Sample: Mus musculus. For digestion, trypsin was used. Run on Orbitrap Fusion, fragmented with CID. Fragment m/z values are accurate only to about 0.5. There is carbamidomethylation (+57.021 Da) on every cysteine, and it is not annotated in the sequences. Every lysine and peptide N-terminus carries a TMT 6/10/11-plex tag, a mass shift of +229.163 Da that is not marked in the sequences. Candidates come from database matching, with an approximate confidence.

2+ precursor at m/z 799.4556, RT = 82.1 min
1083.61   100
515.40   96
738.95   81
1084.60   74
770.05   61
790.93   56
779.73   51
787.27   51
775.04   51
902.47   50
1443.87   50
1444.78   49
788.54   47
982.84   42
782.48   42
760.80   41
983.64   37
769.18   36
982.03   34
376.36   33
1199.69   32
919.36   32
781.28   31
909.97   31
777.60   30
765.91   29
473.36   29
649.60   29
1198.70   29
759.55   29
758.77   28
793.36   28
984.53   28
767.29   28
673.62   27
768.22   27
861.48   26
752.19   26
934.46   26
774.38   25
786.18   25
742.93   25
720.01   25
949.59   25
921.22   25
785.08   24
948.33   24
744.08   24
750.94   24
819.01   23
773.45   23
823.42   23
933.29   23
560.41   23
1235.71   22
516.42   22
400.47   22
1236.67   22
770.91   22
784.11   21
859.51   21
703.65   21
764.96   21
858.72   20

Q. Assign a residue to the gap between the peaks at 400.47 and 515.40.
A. The two peaks differ by 114.93; this matches aspartate (D), residue mass 115.03.

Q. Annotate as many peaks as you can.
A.
376.36,y1+
982.84,y6+
1083.61,y7+
1198.70,y8+
400.47,b2+
515.40,b3+
673.62,b5+
949.59,b7+
649.60,y3+ or y9++
790.93,prec-H2O++
516.42,b3+ 13C
1084.60,y7+ 13C

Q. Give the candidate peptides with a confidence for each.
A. AVDTGLYLCK [near certain, 99%]